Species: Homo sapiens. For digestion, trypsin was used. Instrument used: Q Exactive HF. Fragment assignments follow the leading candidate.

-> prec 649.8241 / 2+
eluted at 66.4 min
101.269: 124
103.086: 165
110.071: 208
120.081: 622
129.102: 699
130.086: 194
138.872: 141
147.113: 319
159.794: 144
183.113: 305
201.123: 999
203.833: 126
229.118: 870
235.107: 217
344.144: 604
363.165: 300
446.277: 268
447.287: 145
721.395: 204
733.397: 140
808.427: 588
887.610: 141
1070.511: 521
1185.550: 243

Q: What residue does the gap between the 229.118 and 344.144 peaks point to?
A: The spacing comes out at 115.026. That corresponds to aspartate (D), residue mass 115.027.

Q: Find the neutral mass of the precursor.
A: The value is 1297.634 Da, the product of (m/z − 1.00728) and 2.

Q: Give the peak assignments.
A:
F immonium: 120.081
y1-18: 129.102
y1-17: 130.086
y1: 147.113
a2: 201.123
b2: 229.118
FS internal: 235.107
b3: 344.144
SFQ internal: 363.165
y3: 446.277
y5: 721.395
y6: 808.427
y8: 1070.511
y9: 1185.550

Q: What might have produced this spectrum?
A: IDDFSFQWLK
Match confidence: high, 99%
Could also be: none

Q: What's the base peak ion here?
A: At m/z 201.123: a2, corresponding to the first 2 residues (ID), charge 1+, minus CO.